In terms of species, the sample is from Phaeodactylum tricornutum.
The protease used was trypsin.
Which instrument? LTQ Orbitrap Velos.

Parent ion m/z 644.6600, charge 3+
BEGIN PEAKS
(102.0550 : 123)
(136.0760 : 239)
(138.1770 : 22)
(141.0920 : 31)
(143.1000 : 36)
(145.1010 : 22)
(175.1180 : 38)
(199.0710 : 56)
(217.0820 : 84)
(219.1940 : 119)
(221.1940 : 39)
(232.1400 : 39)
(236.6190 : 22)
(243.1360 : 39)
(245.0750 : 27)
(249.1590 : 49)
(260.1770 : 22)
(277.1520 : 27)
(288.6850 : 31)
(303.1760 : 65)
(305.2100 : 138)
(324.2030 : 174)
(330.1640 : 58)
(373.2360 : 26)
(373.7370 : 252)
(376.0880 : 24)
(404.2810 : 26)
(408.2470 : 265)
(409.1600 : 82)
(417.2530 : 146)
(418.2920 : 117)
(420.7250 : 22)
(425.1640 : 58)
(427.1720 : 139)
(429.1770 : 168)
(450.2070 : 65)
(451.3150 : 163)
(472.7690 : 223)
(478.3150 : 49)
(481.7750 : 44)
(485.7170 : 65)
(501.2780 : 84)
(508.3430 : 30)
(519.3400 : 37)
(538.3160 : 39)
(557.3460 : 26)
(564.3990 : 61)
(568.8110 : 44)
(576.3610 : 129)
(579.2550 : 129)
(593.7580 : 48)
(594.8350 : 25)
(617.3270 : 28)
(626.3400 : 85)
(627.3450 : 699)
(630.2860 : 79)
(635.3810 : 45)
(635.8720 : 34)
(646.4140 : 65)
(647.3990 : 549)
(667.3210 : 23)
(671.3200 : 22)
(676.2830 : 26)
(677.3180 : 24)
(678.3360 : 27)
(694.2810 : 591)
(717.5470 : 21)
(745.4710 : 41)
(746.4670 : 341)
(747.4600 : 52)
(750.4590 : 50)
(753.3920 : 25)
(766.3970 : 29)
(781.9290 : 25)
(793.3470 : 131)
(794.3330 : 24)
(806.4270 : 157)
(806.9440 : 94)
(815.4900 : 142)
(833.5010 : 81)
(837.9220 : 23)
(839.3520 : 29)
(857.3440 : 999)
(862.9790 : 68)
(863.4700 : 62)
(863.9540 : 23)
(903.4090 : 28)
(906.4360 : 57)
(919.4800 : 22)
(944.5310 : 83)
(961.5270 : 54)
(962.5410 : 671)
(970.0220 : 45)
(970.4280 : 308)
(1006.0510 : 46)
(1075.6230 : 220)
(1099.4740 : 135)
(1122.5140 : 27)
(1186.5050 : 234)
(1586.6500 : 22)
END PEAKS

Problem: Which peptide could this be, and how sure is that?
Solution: (+304.21)-LTGAVSQ(+0.98)LYDEM(+15.99)AGR
Match confidence: 99%

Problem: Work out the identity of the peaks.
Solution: 102.0550 E immonium; 136.0760 Y immonium; 175.1180 y1; 199.0710 SQ(+0.98)-H2O internal; 217.0820 SQ(+0.98) internal; 232.1400 y2; 245.0750 DE internal; 249.1590 LY-CO internal; 277.1520 LY internal; 303.1760 y3; 305.2100 whole tag; 330.1640 SQ(+0.98)L internal; 418.2920 b1; 429.1770 y7^2+; 450.2070 y4; 485.7170 y8^2+; 519.3400 b2; 576.3610 b3; 579.2550 y5; 593.7580 y10^2+; 630.2860 y6-CH4SO; 647.3990 b4; 694.2810 y6; 746.4670 b5; 793.3470 y7-CH4SO; 815.4900 b6-H2O; 833.5010 b6; 857.3440 y7; 944.5310 b7-H2O; 962.5410 b7; 970.4280 y8; 1075.6230 b8; 1099.4740 y9; 1186.5050 y10